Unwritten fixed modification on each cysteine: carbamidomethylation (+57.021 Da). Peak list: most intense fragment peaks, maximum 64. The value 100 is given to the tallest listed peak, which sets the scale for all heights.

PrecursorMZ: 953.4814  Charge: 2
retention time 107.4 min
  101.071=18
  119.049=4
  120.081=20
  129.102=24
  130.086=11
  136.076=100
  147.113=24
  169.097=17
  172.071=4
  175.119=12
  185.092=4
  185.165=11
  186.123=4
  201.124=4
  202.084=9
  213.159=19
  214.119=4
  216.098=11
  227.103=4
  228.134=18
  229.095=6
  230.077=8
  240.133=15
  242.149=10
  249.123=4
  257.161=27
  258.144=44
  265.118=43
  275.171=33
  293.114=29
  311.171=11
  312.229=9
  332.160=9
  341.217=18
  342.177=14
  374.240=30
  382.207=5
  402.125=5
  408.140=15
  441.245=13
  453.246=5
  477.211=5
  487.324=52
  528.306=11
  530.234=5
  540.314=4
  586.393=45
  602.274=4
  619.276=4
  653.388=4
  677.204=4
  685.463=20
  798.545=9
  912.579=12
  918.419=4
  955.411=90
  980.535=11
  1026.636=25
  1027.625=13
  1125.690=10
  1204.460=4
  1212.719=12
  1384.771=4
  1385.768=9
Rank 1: YEDNGDSVNNLVVLVQK [0.99]
Modified residues: none | Elemental formula: C82H132N22O30 | Explained intensity: 71% | Backbone bonds with an ion: 14 of 16 | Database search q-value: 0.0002 | Protein: PsbP C-terminal domain-containing protein (D9Q98_003781, A0A9D4YXG9) | Location: 110-126
Annotation: 147.113 is y1, 275.171 is y2, 374.240 is y3, 487.324 is y4, 586.393 is y5, 685.463 is y6, 798.545 is y7, 912.579 is y8, 1026.636 is y9, 1125.690 is y10, 1212.719 is y11, 1384.771 is y13, 293.114 is b2, 408.140 is b3, 129.102 is y1-H2O, 130.086 is y1-NH3, 257.161 is y2-H2O, 258.144 is y2-NH3, 677.204 is b6-NH3, 265.118 is a2, 172.071 is internal NG, 185.165 is internal LV-CO, 186.123 is internal VN-CO, 202.084 is internal DN-CO, 213.159 is internal LV, 214.119 is internal VN, 228.134 is internal NL, 229.095 is internal NN, 230.077 is internal DN, 312.229 is internal LVV, 341.217 is internal LVQ, 342.177 is internal NNL, 402.125 is internal DNGD, 441.245 is internal VNNL, 101.071 is immonium Q, 136.076 is immonium Y

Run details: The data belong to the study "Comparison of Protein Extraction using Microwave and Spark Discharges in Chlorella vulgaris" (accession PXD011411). organism=Chlorella vulgaris. Pellets bead-homogenised in TRIS/NaCl/TCEP buffer with CHAPS rinse; acetone precipitation, TCEP reduction, iodoacetamide alkylation, trypsin digestion, C18 stage-tip desalting; nano-LC reversed-phase C18 245 min gradient on Q Exactive, DDA Top10 HCD, label-free. Sample details: material: whole cells; treatment: spark discharge; extract: pellet; time: directly processed. The proteins were cleaved with trypsin. Tandem mass spectra were obtained on Q Exactive by means of HCD fragmentation.